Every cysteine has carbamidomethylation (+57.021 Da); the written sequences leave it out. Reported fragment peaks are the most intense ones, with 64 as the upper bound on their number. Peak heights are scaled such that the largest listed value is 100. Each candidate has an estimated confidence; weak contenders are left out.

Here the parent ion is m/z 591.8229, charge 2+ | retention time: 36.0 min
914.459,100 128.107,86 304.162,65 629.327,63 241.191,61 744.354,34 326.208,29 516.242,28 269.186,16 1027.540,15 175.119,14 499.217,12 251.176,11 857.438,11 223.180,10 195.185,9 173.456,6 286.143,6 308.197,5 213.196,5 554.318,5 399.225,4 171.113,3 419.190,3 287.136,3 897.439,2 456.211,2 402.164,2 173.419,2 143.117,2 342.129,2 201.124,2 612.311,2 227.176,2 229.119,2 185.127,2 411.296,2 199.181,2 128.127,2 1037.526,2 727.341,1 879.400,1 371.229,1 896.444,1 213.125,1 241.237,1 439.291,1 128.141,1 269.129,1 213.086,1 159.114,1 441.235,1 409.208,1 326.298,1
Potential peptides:
  (ac)-LLGLDLPDER: 80%
  other: 20%
Interpreted peaks: 914.459 is y8; 128.107 is a1; 304.162 is y2; 629.327 is y5; 241.191 is a2; 744.354 is y6; 326.208 is b3; 516.242 is y4; 269.186 is b2; 1027.540 is y9; 175.119 is y1; 499.217 is y4-NH3; 251.176 is b2-H2O; 857.438 is y7; 308.197 is b3-H2O; 554.318 is b5; 399.225 is int LGLD; 171.113 is int LG; 419.190 is y3; 287.136 is y2-NH3; 897.439 is y8-NH3; 402.164 is y3-NH3; 143.117 is int LG-CO; 342.129 is int PDE; 201.124 is int LD-CO; 229.119 is int LD; 411.296 is a4; 896.444 is y8-H2O; 439.291 is b4; 213.086 is int PD

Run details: The material is from Fusobacterium nucleatum subsp. nucleatum ATCC 23726. Conditions of this sample: strain: ATCC 23726. The protease used was trypsin. Fragmentation by HCD; spectra measured on Orbitrap Fusion.